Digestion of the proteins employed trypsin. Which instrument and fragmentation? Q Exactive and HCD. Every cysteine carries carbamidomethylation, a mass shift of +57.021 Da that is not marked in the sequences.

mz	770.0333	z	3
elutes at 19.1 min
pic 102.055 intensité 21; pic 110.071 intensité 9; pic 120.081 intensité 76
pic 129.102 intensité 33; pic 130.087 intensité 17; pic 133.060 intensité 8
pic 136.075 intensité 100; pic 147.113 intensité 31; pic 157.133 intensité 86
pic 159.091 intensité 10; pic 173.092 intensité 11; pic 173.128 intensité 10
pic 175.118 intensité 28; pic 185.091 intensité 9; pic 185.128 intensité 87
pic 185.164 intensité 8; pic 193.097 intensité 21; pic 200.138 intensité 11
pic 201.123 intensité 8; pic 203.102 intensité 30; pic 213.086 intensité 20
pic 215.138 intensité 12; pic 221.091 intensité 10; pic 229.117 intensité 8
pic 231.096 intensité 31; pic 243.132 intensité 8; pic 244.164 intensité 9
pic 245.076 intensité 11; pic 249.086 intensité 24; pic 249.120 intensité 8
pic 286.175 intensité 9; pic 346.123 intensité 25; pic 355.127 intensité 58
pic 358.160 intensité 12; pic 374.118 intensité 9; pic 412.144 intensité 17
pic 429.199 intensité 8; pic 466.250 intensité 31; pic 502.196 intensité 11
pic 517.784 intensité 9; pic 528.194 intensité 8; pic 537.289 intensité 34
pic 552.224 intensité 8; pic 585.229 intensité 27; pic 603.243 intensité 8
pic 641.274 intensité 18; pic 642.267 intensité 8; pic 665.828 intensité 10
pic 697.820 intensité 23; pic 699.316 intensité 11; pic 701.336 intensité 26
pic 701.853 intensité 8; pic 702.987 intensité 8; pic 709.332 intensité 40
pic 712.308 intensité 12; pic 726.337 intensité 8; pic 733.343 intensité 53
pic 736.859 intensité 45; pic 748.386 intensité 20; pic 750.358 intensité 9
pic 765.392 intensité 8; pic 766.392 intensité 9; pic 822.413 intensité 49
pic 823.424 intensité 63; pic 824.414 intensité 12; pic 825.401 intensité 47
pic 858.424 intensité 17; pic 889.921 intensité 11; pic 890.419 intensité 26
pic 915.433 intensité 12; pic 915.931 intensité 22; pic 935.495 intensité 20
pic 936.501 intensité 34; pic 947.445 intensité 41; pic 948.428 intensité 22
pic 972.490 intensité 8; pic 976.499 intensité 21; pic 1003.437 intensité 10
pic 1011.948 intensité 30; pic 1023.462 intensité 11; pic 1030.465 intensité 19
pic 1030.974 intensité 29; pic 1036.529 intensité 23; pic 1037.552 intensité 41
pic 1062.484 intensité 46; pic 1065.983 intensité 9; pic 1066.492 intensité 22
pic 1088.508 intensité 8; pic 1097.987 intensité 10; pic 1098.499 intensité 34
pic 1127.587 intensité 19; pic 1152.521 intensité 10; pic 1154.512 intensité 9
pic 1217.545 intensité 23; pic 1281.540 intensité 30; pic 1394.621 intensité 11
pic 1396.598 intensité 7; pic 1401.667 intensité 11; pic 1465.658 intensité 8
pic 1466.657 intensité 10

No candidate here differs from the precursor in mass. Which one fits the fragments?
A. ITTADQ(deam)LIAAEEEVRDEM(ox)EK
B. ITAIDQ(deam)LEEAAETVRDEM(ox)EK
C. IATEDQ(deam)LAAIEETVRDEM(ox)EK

IATEDQ(deam)LAAIEETVRDEM(ox)EK, candidate C.

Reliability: 0.98
Peaks accounted for: b2+ 185.128, a2+ 157.133, y12++ 733.343, y14++ 825.401, y18++ 1062.484, y16++ 947.445, y1-H2O+ 129.102, y1+ 147.113, y10+ 1281.540, y17++ 1011.948, y12-CH4SO++ 701.336, int(TED) 346.123, y11++ 697.820, y16-CH4SO++ isotope 915.931, immonium E 102.055, y10++ 641.274, y7-CH4SO+ 858.424, y1-NH3+ 130.087, int(DQ(deam)L) 358.160, y16-CH4SO++ 915.433, y8+ 1023.462, y15++ 889.921, y11+ 1394.621, y12-CH4SO+ 1401.667, y12+ isotope 1466.657, y19++ 1097.987, y17-NH3++ 1003.437, y9+ 1152.521, b3+ 286.175, int(EDQ(deam)) 374.118, y12+ 1465.658, b6-NH3+ 642.267, y4+ 552.224, y9-CH4SO+ 1088.508